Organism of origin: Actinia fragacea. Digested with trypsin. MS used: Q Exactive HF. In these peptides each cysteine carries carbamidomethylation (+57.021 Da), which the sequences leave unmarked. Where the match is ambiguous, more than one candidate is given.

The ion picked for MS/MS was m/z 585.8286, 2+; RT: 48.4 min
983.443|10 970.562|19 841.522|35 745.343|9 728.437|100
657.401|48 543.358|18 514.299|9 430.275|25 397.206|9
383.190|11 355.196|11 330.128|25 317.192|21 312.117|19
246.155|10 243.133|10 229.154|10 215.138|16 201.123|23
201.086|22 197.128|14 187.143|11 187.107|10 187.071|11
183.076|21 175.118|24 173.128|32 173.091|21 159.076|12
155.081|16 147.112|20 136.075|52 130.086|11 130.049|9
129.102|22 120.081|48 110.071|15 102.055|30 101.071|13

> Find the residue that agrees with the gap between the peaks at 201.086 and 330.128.
Subtraction gives 129.042, which matches the residue mass of glutamate (E) (129.043).

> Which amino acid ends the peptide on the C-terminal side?
Arginine [R].

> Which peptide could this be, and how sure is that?
EAEIANLIAAR (secure, 99%)

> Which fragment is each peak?
mz,ion
102.055,a1
173.091,a2
175.118,y1
183.076,b2-H2O
201.086,b2
215.138,internal-EI-CO
243.133,internal-EI
246.155,y2
312.117,b3-H2O
317.192,y3
330.128,b3
430.275,y4
543.358,y5
657.401,y6
728.437,y7
841.522,y8
970.562,y9

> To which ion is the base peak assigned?
The peak at m/z 728.437 is y7: the last 7 residues (ANLIAAR), charge 1+.

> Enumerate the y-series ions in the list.
y1, y2, y3, y4, y5, y6, y7, y8 and y9.

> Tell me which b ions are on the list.
b2 and b3.